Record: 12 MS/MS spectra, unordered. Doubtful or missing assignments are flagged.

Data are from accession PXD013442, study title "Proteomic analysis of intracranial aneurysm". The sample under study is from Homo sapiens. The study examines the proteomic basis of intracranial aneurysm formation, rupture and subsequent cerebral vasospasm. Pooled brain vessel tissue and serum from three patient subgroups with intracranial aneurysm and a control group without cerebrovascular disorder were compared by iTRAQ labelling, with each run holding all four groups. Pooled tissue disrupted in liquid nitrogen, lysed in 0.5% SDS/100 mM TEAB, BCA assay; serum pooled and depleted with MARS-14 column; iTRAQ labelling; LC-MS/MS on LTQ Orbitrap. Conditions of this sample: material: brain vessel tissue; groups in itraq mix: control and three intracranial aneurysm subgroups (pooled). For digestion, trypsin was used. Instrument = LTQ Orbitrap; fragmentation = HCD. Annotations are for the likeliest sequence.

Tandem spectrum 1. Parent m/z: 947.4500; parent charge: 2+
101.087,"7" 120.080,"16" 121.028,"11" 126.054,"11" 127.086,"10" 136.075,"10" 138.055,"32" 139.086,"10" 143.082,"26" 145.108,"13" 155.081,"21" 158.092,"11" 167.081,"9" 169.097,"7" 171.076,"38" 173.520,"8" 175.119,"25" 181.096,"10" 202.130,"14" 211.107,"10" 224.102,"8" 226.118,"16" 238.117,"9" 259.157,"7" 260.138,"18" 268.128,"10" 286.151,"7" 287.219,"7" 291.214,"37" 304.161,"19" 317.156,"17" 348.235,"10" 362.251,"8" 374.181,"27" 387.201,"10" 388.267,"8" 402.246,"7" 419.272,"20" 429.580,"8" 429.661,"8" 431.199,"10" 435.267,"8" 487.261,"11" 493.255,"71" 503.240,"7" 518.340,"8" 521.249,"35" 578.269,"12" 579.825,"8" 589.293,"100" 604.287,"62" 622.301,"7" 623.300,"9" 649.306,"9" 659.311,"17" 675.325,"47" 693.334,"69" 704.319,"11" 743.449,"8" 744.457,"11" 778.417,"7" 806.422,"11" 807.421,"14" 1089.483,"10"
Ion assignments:
y1 +R: 175.12
y2 +E: 304.16
y5 +GVE: 589.29
y6 +N[Deamidated]: 704.32
b1 +[iTRAQ4plex]-D: 260.14
b2 +N: 374.18
b3 +F: 521.25
b4 +T: 622.30
b5 +A: 693.33
b6 +I: 806.42
y1-NH3: 158.09
y2-H2O: 286.15
b3-H2O: 503.24
b4-H2O: 604.29
b5-H2O: 675.33
a3: 493.26
immonium F: 120.08
tag ion: 145.11
Proposed peptide: [iTRAQ4plex]-DNFTAIPEGTN[Deamidated]GVEER (highly likely)
Modified residues: an iTRAQ 4-plex tag on the N-terminus and deamidation on N11 | Elemental formula: C77[13C]3H124N21[15N]O31 | Theoretical neutral mass: 1892.8874 Da | Order not fixed by the main ion series: P7-T10, G12-E14

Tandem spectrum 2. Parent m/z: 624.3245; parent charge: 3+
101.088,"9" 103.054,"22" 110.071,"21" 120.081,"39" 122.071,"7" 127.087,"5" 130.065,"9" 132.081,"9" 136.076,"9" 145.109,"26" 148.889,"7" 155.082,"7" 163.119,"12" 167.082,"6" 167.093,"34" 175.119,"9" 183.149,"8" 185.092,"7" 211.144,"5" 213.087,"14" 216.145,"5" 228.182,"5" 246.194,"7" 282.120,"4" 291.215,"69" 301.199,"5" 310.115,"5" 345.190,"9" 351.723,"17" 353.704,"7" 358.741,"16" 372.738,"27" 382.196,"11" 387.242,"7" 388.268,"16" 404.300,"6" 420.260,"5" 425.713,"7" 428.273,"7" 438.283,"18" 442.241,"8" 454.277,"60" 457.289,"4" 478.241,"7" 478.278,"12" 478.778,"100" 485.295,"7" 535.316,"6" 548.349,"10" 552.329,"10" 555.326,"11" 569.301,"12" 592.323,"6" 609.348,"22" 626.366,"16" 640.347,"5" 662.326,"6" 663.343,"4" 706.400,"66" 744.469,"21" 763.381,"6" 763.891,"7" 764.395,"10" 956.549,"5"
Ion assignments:
y1 +K[iTRAQ4plex]: 291.22
y2 +Y: 454.28
y3 +D: 569.30
y4 +H[Carbamidomethyl]: 763.38
y4^2+: 382.20
y5^2+ +S: 425.71
y11^2+: 763.89
b1 +[iTRAQ4plex]-A: 216.15
b2 +E: 345.19
b3 +P: 442.24
b4 +L: 555.33
b5 +A: 626.37
immonium H: 110.07
immonium F: 120.08
immonium Y: 136.08
tag ion: 145.11
y11^2+ isotope: 764.40
Proposed peptide: [iTRAQ4plex]-AEPLAFTFSH[Carbamidomethyl]DYK[iTRAQ4plex] (more likely than not)

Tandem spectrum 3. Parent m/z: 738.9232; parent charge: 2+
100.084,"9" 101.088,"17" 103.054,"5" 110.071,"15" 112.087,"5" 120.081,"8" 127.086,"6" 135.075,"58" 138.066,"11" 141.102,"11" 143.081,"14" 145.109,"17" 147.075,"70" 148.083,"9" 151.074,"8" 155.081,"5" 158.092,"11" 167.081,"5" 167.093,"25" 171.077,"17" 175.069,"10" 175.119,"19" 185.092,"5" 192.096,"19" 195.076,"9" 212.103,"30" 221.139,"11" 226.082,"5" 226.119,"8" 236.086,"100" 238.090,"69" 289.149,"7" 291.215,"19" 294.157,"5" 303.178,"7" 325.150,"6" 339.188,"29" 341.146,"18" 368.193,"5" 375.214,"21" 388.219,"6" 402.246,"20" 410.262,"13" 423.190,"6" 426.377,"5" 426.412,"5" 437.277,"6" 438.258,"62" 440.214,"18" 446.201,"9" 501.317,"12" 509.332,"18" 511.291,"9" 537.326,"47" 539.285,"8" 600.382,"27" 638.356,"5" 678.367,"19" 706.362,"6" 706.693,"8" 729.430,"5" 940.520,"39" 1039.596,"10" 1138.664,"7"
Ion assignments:
y1 +R: 175.12
y2 +Q: 303.18
y3 +V: 402.25
y4 +V: 501.32
y5 +V: 600.38
y6 +E: 729.43
y8 +PN: 940.52
y9 +V: 1039.60
y10 +V: 1138.66
b1 +[iTRAQ4plex]-H[Carbamidomethyl]: 339.19
b2 +V: 438.26
b3 +V: 537.33
y1-NH3: 158.09
y9-H2O^2+: 511.29
a2: 410.26
a3: 509.33
PNE internal: 341.15
VPNE internal: 440.21
PNEVV internal: 539.29
immonium H: 110.07
immonium R-NH3: 112.09
tag ion: 145.11
Proposed peptide: [iTRAQ4plex]-H[Carbamidomethyl]VVPNEVVVQR (highly likely)
Modified residues: an iTRAQ 4-plex tag on the N-terminus and carbamidomethylation on H1 | Elemental formula: C62[13C]3H109N20[15N]O18 | Theoretical neutral mass: 1475.8330 Da | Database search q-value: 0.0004 | Order not fixed by the main ion series: P4-N5

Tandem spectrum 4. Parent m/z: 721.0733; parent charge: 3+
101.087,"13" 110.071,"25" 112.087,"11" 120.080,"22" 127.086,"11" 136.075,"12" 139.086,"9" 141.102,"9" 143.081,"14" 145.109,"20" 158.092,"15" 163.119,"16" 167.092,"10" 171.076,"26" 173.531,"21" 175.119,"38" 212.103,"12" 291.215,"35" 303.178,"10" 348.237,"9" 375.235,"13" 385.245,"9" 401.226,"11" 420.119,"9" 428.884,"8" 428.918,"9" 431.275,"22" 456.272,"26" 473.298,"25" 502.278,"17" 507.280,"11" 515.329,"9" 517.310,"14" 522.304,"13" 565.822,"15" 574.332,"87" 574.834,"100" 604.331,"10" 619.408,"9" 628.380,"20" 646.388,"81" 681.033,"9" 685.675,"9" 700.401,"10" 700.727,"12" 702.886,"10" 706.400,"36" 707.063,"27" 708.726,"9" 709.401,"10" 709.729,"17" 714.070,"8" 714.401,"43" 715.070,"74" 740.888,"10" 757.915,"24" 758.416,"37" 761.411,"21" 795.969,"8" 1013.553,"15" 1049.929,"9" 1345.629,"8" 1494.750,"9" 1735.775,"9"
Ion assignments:
y1 +R: 175.12
y3 +TV: 375.24
y6 +GTI: 646.39
y7 +D: 761.41
y8^2+ +K[iTRAQ4plex]: 517.31
y9^2+ +N: 574.33
b3 +[iTRAQ4plex]-TAR: 473.30
b8: 1013.55
b8^2+: 507.28
b10^2+ +NK[iTRAQ4plex]: 700.40
b11^2+ +D: 757.92
y1-NH3: 158.09
y6-H2O: 628.38
y9-NH3^2+: 565.82
b3-NH3: 456.27
p-NH3^3+: 715.07
DNK[iTRAQ4plex] internal: 502.28
immonium R-NH3: 112.09
tag ion: 145.11
y9^2+ isotope: 574.83
b11^2+ isotope: 758.42
Proposed peptide: [iTRAQ4plex]-TARPNITDNK[iTRAQ4plex]DGTITVR at M+1 (highly likely)
Modified residues: an iTRAQ 4-plex tag on the N-terminus and an iTRAQ 4-plex tag on K10 | Elemental formula: C85[13C]6H158N28[15N]2O30 | Theoretical neutral mass: 2159.1902 Da | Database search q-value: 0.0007 | Order not fixed by the main ion series: T1-R3, P4-D8, G12-I14, T15-V16

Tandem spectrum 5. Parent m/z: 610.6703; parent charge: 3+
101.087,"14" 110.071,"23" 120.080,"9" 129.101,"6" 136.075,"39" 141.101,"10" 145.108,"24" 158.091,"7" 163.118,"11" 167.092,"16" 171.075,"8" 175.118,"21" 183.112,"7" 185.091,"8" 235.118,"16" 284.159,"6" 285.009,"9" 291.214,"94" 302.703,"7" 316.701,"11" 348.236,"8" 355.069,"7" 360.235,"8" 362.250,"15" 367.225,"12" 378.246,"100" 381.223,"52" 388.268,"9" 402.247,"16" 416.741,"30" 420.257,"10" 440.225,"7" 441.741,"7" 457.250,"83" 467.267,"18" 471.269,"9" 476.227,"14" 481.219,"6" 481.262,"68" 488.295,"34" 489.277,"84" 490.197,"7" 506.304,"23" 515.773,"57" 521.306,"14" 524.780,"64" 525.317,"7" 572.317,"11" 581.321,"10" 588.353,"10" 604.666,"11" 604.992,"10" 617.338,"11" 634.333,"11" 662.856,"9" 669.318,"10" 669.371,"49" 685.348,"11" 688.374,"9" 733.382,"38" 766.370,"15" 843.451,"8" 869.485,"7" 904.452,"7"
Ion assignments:
y1 +K[iTRAQ4plex]: 291.21
y2 +S: 378.25
y3 +Q: 506.30
y4 +Y: 669.37
y6 +SL: 869.49
b4^2+: 381.22
b5^2+ +A: 416.74
b6^2+ +E: 481.26
b7^2+ +S: 524.78
b8^2+ +L: 581.32
b9^2+ +Y: 662.86
y2-H2O: 360.24
y3-H2O: 488.30
y3-NH3: 489.28
b7-H2O^2+: 515.77
b8-H2O^2+: 572.32
p-H2O^3+: 604.67
p-NH3^3+: 604.99
immonium Y: 136.08
tag ion: 145.11
Proposed peptide: [iTRAQ4plex]-SK[iTRAQ4plex]AE[Carbamidomethyl]AESLYQSK[iTRAQ4plex] (about even)

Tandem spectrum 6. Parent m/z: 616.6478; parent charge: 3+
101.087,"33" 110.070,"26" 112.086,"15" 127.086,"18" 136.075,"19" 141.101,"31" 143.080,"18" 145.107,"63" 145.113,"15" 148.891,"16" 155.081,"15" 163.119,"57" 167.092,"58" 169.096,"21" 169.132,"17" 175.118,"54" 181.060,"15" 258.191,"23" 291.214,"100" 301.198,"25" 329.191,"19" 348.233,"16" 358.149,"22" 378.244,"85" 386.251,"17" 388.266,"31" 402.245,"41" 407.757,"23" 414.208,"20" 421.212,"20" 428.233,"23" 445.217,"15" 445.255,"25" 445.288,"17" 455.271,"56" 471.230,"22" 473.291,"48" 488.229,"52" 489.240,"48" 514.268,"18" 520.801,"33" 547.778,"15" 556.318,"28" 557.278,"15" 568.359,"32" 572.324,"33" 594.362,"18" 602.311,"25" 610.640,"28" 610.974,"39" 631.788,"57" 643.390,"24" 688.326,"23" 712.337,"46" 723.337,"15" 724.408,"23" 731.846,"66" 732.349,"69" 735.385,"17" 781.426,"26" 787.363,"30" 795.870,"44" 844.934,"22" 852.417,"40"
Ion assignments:
y1 +R: 175.12
y3 +NR: 445.26
y7^2+: 488.23
y10^2+ +GTE: 631.79
y11^2+ +I: 688.33
y12^2+ +S: 731.85
y13^2+ +Q: 795.87
b1 +[iTRAQ4plex]-L: 258.19
b2 +Q: 386.25
b3 +S: 473.29
b5 +IG: 643.39
y3-NH3: 428.23
y4-NH3: 557.28
y12-NH3^2+: 723.34
y13-NH3^2+: 787.36
b3-H2O: 455.27
b4-H2O: 568.36
a3: 445.29
p-H2O^3+: 610.64
p-NH3^3+: 610.97
immonium R-NH3: 112.09
tag ion: 145.11
y12^2+ isotope: 732.35
Proposed peptide: [iTRAQ4plex]-LQSIGTENTE[Carbamidomethyl]ENRR (less likely); alternatively [iTRAQ4plex]-LQSIGTE[Carbamidomethyl]NTEENRR (less likely); alternatively [iTRAQ4plex]-LQSIGTENTEE[Carbamidomethyl]NRR (less likely)

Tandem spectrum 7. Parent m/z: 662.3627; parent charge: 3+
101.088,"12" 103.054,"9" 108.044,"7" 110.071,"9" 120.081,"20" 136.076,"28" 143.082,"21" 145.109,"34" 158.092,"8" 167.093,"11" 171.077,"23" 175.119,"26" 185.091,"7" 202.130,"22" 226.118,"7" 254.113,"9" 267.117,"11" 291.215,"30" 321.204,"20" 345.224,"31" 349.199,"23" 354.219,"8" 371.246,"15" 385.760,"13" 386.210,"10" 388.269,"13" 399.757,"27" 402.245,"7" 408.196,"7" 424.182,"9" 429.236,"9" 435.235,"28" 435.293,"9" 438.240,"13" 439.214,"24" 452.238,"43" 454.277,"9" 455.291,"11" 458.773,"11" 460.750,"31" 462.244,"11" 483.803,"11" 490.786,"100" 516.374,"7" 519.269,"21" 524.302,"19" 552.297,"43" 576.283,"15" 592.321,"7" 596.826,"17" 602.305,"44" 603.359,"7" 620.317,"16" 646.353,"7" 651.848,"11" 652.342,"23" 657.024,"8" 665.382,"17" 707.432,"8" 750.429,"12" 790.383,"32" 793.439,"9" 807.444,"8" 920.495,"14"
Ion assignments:
y1 +R: 175.12
y3 +PY: 435.24
y4 +K[iTRAQ4plex]: 707.43
y4^2+: 354.22
y7^2+ +SSV: 490.79
y9^2+ +PD: 596.83
b2 +[iTRAQ4plex]-MY: 439.21
b3 +L: 552.30
b4 +I: 665.38
b5 +Q: 793.44
y1-NH3: 158.09
y10-H2O^2+: 651.85
y10-NH3^2+: 652.34
a3: 524.30
immonium Y: 136.08
tag ion: 145.11
Proposed peptide: [iTRAQ4plex]-MYLIQPDSSVK[iTRAQ4plex]PYR (almost certain)
Modified residues: an iTRAQ 4-plex tag on the N-terminus and an iTRAQ 4-plex tag on K11 | Elemental formula: C85[13C]6H145N21[15N]2O24S | Theoretical neutral mass: 1984.0696 Da | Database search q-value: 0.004 | Peptide ends: one end was not made by the enzyme | Order not fixed by the main ion series: M1-Y2, P6-D7, S8-V10, P12-Y13

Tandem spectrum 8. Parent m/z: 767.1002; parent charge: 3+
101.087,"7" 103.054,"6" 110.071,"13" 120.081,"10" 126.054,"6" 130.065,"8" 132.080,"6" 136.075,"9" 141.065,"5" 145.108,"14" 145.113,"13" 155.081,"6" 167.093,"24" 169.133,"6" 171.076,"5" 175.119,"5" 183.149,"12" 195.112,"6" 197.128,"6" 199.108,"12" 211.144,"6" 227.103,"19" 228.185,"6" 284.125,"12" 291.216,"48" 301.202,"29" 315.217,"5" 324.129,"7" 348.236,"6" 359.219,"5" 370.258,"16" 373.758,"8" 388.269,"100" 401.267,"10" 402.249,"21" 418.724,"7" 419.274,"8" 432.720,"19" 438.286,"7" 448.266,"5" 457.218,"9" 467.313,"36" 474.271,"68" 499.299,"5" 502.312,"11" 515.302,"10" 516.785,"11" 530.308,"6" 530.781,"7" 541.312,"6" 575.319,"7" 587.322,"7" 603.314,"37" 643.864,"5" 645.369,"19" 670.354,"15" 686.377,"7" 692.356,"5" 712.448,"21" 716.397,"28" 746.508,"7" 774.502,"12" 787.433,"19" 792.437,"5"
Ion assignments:
y1 +K[iTRAQ4plex]: 291.22
y2 +P: 388.27
y3 +N: 502.31
y5 +PL: 712.45
b2 +[iTRAQ4plex]-VA: 315.22
b4 +PE: 541.31
b5 +E: 670.35
b6^2+ +H[Carbamidomethyl]: 432.72
b8^2+ +PV: 530.78
b9^2+ +L: 587.32
b10^2+ +L: 643.86
y2-H2O: 370.26
immonium H: 110.07
Proposed peptide: [iTRAQ4plex]-VAPEEH[Carbamidomethyl]PVLLTEAPLNPK[iTRAQ4plex] (more likely than not)

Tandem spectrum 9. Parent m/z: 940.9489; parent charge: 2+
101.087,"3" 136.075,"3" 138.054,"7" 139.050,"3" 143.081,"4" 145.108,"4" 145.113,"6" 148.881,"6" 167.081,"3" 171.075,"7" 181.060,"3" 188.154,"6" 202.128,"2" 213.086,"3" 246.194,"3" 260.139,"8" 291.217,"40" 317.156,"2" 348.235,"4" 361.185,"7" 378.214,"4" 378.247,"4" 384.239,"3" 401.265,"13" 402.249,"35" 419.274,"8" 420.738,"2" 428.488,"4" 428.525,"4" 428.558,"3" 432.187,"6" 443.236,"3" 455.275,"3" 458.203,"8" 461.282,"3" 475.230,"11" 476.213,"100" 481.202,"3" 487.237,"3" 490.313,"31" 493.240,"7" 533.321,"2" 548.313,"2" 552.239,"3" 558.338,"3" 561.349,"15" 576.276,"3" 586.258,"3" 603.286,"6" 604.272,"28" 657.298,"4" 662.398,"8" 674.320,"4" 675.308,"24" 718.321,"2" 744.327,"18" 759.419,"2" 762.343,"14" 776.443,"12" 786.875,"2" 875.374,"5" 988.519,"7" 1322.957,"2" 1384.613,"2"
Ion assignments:
y1 +K[iTRAQ4plex]: 291.22
y2 +Q: 419.27
y3 +A: 490.31
y4 +A: 561.35
y5 +T: 662.40
y6 +N: 776.44
y8 +PD: 988.52
b1 +[iTRAQ4plex]-N[Deamidated]: 260.14
b2 +T: 361.19
b3 +D: 476.21
b4 +Q: 604.27
b5 +A: 675.31
b6 +S: 762.34
y2-H2O: 401.27
y2-NH3: 402.25
y6-NH3: 759.42
b3-H2O: 458.20
b4-H2O: 586.26
b5-H2O: 657.30
b6-H2O: 744.33
b7-H2O: 875.37
a4: 576.28
AA internal: 143.08
PD internal: 213.09
Proposed peptide: [iTRAQ4plex]-N[Deamidated]TDQASMPDNTAAQK[iTRAQ4plex] (almost certain)
Modified residues: an iTRAQ 4-plex tag on the N-terminus, deamidation on N1 and an iTRAQ 4-plex tag on K15 | Elemental formula: C70[13C]6H125N21[15N]2O30S | Theoretical neutral mass: 1879.8825 Da | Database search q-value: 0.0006 | Order not fixed by the main ion series: P8-D9

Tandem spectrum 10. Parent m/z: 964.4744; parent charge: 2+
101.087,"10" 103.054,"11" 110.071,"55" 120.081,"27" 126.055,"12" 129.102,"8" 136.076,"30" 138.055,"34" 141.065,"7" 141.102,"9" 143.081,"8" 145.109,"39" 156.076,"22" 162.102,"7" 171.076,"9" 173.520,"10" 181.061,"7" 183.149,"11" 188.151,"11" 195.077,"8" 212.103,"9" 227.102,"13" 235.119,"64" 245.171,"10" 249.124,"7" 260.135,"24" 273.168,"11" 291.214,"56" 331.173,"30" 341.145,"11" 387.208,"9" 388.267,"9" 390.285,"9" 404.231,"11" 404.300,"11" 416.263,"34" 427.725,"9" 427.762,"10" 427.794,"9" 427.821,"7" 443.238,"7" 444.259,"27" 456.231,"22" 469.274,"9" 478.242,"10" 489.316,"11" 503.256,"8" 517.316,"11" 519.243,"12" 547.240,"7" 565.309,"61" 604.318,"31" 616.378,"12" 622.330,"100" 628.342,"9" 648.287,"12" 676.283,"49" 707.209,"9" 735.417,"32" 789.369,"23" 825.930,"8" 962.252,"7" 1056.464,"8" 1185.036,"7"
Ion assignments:
y1 +K[iTRAQ4plex]: 291.21
y3 +E[Dehydrated]Y: 565.31
y4 +G: 622.33
y5 +L: 735.42
b1 +[iTRAQ4plex]-Q: 273.17
b2 +N: 387.21
b3 +C[Carbamidomethyl]: 547.24
b4 +E: 676.28
b5 +L: 789.37
y4-H2O: 604.32
a1: 245.17
a3: 519.24
a4: 648.29
immonium F: 120.08
immonium Y: 136.08
tag ion: 145.11
Proposed peptide: [iTRAQ4plex]-QNC[Carbamidomethyl]ELFEQLGE[Dehydrated]YK[iTRAQ4plex] (highly likely)
Modified residues: an iTRAQ 4-plex tag on the N-terminus, carbamidomethylation on C3, dehydration on E11 and an iTRAQ 4-plex tag on K13 | Elemental formula: C80[13C]6H130N20[15N]2O26S | Theoretical neutral mass: 1926.9389 Da | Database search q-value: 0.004 | Order not fixed by the main ion series: F6-Q8, E11-Y12

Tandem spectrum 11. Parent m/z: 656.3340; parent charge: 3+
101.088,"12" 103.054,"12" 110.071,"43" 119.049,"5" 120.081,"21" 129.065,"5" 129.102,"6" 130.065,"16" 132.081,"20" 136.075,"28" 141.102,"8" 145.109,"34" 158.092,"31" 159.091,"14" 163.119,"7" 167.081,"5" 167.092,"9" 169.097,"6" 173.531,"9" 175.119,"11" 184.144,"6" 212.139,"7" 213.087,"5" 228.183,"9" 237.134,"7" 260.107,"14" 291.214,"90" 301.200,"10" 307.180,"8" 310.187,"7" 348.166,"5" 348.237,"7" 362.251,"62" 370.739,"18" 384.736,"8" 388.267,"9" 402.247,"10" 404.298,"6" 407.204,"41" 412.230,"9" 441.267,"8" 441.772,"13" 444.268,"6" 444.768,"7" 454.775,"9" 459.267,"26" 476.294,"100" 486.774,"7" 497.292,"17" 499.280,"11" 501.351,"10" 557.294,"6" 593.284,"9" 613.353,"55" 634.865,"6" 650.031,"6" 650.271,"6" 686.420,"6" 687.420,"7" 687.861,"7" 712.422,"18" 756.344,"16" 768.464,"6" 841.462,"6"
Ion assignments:
y1 +K[iTRAQ4plex]: 291.21
y2 +A: 362.25
y3 +N: 476.29
y4 +H: 613.35
y4^2+: 307.18
y5 +V: 712.42
y6 +E: 841.46
y8^2+ +GV: 499.28
y11^2+ +YVD: 687.86
b2 +[iTRAQ4plex]-FN[Deamidated]: 407.20
b3 +W: 593.28
b4 +Y: 756.34
y3-NH3: 459.27
y6-H2O^2+: 412.23
VH internal: 237.13
immonium H: 110.07
immonium F: 120.08
immonium Y: 136.08
immonium W: 159.09
tag ion: 145.11
Proposed peptide: [iTRAQ4plex]-FN[Deamidated]WYVDGVEVHNAK[iTRAQ4plex] (almost certain)
Modified residues: an iTRAQ 4-plex tag on the N-terminus, deamidation on N2 and an iTRAQ 4-plex tag on K14 | Elemental formula: C86[13C]6H131N21[15N]2O25 | Theoretical neutral mass: 1965.9828 Da | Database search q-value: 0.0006 | Order not fixed by the main ion series: F1-N2, V5-D6, G7-V8

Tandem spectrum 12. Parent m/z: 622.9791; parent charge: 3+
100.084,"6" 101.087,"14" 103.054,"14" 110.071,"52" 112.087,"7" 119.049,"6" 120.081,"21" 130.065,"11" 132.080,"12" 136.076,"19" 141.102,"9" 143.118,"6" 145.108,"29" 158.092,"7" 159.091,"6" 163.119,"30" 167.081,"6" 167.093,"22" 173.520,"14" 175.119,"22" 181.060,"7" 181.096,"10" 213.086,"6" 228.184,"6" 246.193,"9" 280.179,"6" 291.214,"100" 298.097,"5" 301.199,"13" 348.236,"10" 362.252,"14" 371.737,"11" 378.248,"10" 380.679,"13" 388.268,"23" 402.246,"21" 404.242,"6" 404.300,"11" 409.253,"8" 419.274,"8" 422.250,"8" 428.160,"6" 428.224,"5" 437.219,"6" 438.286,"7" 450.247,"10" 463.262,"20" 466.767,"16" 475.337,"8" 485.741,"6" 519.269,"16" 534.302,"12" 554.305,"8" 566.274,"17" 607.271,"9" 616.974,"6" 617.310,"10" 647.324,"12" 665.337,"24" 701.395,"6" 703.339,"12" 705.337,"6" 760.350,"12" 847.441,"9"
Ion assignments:
y1 +K[iTRAQ4plex]: 291.21
y3 +C[Carbamidomethyl]D: 566.27
y4 +H[Carbamidomethyl]: 760.35
y4^2+: 380.68
y5^2+ +L: 437.22
b3 +[iTRAQ4plex]-GTF: 450.25
b5 +SQ: 665.34
b4-H2O: 519.27
b5-H2O: 647.32
b7-H2O: 847.44
a3: 422.25
p-H2O^3+: 616.97
p-NH3^3+: 617.31
immonium H: 110.07
immonium F: 120.08
tag ion: 145.11
Proposed peptide: [iTRAQ4plex]-GTFSQLSELH[Carbamidomethyl]C[Carbamidomethyl]DK[iTRAQ4plex] (more likely than not)